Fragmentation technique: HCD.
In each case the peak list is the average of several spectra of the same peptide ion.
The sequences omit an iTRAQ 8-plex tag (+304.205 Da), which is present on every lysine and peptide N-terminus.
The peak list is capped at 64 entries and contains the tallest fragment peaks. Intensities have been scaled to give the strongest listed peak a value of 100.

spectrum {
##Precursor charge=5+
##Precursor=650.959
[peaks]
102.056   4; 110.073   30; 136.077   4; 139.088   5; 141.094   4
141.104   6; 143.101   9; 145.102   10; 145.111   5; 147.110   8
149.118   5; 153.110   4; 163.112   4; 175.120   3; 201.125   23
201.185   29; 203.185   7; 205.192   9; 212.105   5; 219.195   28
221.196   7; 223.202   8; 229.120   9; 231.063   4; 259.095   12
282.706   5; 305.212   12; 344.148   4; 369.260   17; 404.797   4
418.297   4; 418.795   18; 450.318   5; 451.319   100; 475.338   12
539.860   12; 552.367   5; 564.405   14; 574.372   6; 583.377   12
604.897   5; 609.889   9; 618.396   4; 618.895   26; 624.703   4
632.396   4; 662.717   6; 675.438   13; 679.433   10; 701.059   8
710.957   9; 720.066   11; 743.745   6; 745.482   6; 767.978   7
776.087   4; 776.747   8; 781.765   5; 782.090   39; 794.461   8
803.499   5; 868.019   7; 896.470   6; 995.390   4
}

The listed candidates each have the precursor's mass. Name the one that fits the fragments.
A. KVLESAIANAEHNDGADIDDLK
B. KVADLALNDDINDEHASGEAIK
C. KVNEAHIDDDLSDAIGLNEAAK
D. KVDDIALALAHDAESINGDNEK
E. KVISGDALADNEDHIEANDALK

Answer: A
The b and y ions that match come to 23 for A, 7 for B, 3 for C, 4 for D and 8 for E.

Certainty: 99%
Identified fragments: 102.056 imm(E), 110.073 imm(H), 201.125 int DI-28, 229.120 int DI, 231.063 int DD, 282.706 y2^2, 305.212 intact tag, 344.148 int DID, 369.260 b1^2, 418.795 b2^2, 451.319 y1, 475.338 b3^2, 539.860 b4^2, 564.405 y2, 574.372 b5-18^2, 583.377 b5^2, 609.889 b6-18^2, 618.895 b6^2, 624.703 b12^3, 662.717 b13^3, 675.438 b7^2, 679.433 y3, 701.059 b14^3, 710.957 b8^2, 720.066 b15^3, 743.745 b16^3, 767.978 b9^2, 782.090 b17^3, 794.461 y4, 803.499 b10^2, 868.019 b11^2, 896.470 b20^3